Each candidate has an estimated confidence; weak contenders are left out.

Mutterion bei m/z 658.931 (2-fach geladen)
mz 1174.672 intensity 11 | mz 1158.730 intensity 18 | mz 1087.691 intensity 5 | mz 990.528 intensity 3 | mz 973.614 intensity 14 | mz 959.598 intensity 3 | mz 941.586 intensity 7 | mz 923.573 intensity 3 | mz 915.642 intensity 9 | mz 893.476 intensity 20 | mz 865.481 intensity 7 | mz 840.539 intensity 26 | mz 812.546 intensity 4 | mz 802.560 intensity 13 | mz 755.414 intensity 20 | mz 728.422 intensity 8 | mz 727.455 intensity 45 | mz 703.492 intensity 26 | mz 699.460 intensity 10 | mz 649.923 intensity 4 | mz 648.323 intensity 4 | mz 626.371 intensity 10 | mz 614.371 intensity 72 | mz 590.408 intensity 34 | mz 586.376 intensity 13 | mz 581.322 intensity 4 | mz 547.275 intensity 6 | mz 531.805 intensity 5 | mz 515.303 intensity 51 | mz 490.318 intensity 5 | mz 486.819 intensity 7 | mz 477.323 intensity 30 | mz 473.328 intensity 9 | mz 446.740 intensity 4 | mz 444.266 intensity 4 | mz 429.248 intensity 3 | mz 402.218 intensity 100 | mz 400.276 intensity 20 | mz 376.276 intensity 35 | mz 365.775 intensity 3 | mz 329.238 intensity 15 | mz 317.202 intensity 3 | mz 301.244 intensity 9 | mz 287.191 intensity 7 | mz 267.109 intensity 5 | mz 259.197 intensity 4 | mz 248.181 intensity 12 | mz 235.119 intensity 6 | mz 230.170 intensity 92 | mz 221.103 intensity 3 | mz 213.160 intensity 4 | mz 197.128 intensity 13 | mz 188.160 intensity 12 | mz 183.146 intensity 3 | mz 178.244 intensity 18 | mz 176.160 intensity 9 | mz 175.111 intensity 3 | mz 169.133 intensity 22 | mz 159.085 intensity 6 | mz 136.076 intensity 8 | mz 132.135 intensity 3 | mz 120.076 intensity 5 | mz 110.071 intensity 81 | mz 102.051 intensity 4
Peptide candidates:
- [TMT6plex]-GDIVILTK[TMT6plex] (prob. 90%)
PTMs: a TMT 6/10/11-plex tag on the N-terminus and a TMT 6/10/11-plex tag on K8 | Precursor neutral mass: 1315.847 Da | Residues the ladder does not order: none
Fragment annotation:
402.218: b2
230.170: tag ion
614.371: b4
515.303: b3
727.455: b5
376.276: y1
590.408: y3
477.323: y2
703.492: y4
840.539: b6
802.560: y5
586.376: a4
699.460: a5
915.642: y6
941.586: b7
287.191: b1
213.160: internal IV
259.197: a1
649.923: p-H2O^2
812.546: a6
923.573: b7-H2O

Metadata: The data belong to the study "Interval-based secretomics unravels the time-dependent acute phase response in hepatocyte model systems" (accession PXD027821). Species of origin: Homo sapiens. Conditions of this sample: material: secretome (cell culture supernatant). The enzyme used for digestion was trypsin. For these measurements the instrument was Q Exactive.